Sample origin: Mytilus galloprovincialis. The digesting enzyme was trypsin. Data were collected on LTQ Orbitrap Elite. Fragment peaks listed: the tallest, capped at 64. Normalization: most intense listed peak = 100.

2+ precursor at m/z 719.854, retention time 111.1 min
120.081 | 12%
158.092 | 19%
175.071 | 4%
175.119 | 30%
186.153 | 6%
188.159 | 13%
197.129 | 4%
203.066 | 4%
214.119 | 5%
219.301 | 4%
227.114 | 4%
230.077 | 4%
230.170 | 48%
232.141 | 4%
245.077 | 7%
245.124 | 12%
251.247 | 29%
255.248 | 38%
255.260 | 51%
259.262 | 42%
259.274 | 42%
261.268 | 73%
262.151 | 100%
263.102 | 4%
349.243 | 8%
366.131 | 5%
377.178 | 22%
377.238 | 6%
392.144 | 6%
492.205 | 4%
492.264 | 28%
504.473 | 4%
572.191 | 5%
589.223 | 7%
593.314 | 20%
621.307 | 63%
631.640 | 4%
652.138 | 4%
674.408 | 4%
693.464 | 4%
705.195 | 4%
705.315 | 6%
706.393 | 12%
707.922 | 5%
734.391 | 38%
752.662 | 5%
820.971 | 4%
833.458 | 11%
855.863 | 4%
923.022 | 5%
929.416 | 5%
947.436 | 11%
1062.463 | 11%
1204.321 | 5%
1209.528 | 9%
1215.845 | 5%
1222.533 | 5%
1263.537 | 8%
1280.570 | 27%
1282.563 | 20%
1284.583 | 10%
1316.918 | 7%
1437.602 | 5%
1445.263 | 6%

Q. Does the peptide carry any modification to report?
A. Yes; a TMT 6/10/11-plex tag on the N-terminus.

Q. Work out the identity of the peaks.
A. [(175.119, "y1 +R"), (262.151, "y2 +S"), (377.178, "y3 +D"), (492.205, "y4 +D"), (705.315, "y6 +VN"), (947.436, "y8 +EI"), (1062.463, "y9 +D"), (377.238, "b1 +(+229.16)-F"), (492.264, "b2 +D"), (621.307, "b3 +E"), (734.391, "b4 +I"), (833.458, "b5 +V"), (158.092, "y1-NH3"), (245.124, "y2-NH3"), (589.223, "y5-NH3"), (349.243, "a1"), (593.314, "a3"), (706.393, "a4"), (175.071, "internal DS-CO"), (203.066, "internal DS"), (214.119, "internal VN"), (230.077, "internal ND"), (245.077, "internal DE"), (120.081, "F immonium"), (230.170, "tag ion")]

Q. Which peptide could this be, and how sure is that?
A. (+229.16)-FDEIVNDDSR
P(correct): 0.99
Alternative assignments: none close

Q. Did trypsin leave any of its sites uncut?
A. No, none.